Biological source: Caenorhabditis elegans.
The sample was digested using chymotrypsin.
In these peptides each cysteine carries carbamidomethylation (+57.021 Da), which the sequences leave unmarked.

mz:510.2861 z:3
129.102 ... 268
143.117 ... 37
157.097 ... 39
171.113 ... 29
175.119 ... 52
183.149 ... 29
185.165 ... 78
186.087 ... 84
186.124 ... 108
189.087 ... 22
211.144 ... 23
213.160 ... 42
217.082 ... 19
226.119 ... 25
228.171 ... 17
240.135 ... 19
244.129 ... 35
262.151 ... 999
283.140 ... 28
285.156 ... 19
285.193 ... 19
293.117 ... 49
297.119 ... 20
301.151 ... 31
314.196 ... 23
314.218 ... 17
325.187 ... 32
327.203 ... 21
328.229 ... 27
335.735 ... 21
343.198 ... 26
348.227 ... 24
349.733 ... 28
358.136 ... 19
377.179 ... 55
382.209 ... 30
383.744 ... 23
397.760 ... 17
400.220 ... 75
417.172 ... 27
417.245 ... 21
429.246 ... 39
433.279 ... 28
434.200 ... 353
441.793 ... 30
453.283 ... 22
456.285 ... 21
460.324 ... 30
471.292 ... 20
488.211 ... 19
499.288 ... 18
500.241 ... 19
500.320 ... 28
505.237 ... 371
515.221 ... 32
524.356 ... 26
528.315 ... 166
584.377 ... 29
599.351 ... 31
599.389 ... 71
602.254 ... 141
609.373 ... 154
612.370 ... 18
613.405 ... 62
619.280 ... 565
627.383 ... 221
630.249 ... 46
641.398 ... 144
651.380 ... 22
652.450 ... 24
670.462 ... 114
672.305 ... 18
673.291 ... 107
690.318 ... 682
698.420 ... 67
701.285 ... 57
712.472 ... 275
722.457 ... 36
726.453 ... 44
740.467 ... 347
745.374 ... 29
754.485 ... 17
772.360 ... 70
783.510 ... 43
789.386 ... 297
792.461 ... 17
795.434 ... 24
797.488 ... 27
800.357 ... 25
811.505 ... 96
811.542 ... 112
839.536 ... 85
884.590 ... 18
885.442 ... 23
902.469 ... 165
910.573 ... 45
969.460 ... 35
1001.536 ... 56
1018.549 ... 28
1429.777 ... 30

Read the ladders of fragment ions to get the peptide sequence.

Taking the precursor at m/z 510.2861 with its charge of 3+, we get a neutral mass of 1527.836 Da.

y series, read from the C-terminus, beginning at water plus a proton (19.018):
y1 175.119: +156.101 = R
y2 262.151: +87.032 = S
y3 377.179: +115.028 = D
y4 434.200: +57.021 = G
y5 505.237: +71.037 = A
y6 619.280: +114.043 = N
y7 690.318: +71.038 = A
y8 789.386: +99.068 = V
y9 902.469: +113.083 = L/I
y10 1001.536: +99.067 = V
y ion 1429.777: +428.241 = an unread stretch
Remainder from the last y ion to MH+: 99.07 = V

With a proton (1.007) as the starting point, the b ladder from the N-terminus reads:
b ion 157.097: +156.090 = a gap consistent with R, or G + V
b ion 285.193: +128.096 = K
b ion 400.220: +115.027 = D
b ion 528.315: +128.095 = K
b ion 627.383: +99.068 = V
b ion 740.467: +113.084 = L/I
b ion 839.536: +99.069 = V
b ion 910.573: +71.037 = A

The complement of y 1429.777 lies 57.02 from b 157.097: G

The matched peptide reads VGKDKVIVANAGDSR and has a calculated mass of 1527.837 Da. These steps cannot tell L from I.

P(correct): 0.99
Marked peaks:
mz,ion
129.102,a2
143.117,internal VA-CO
157.097,b2
171.113,internal VA
175.119,y1
185.165,internal VI-CO
186.087,internal AN
186.124,internal GK
213.160,internal VI
228.171,internal KV
244.129,internal KD
262.151,y2
285.156,internal VAN
285.193,b3
301.151,internal GKD
314.196,b6²⁺
343.198,internal DKV
358.136,internal NAGD
377.179,y3
382.209,b4-H2O
400.220,b4
417.172,y4-NH3
429.246,internal GKDK
434.200,y4
456.285,internal DKVI
471.292,internal KDKV
488.211,y5-NH3
500.320,a5
505.237,y5
528.315,b5
599.389,a6
602.254,y6-NH3
609.373,b6-H2O
619.280,y6
627.383,b6
672.305,y7-H2O
673.291,y7-NH3
690.318,y7
712.472,a7
722.457,b7-H2O
740.467,b7
772.360,y8-NH3
789.386,y8
811.542,a8
839.536,b8
885.442,y9-NH3
902.469,y9
910.573,b9
1001.536,y10
1429.777,y14